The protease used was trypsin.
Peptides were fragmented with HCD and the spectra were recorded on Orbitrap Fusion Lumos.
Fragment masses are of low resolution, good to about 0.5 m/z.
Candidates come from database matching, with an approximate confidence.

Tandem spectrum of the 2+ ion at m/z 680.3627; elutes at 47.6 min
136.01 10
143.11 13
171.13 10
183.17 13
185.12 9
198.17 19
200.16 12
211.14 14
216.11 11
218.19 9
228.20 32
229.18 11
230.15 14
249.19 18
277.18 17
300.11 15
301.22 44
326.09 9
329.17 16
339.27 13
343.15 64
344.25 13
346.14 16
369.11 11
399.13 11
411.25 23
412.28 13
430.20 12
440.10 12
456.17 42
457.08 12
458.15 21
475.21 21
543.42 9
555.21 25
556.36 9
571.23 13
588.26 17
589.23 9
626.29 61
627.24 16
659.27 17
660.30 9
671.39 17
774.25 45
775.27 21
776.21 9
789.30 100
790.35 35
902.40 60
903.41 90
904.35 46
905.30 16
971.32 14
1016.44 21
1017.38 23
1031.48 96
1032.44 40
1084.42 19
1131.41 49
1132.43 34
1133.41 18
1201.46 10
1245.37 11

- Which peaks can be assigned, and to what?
  185.12 y1, 300.11 y2, 399.13 y3, 456.17 y4, 555.21 y5, 626.29 y6, 789.30 y7, 902.40 y8, 1031.48 y9, 1201.46 y11, 216.11 b3, 329.17 b4, 458.15 b5, 571.23 b6, 440.10 b5-H2O, 430.20 a5, 671.39 prec-H2O++, 136.01 immonium Y, 457.08 y4 isotope, 556.36 y5 isotope, 627.24 y6 isotope, 790.35 y7 isotope, 1032.44 y9 isotope

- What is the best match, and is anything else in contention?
  ASGIELYAVGVDR(+10)
Certainty: confident
Also possible: none close

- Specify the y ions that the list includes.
  y1, y2, y3, y4, y5, y6, y7, y8, y9 and y11.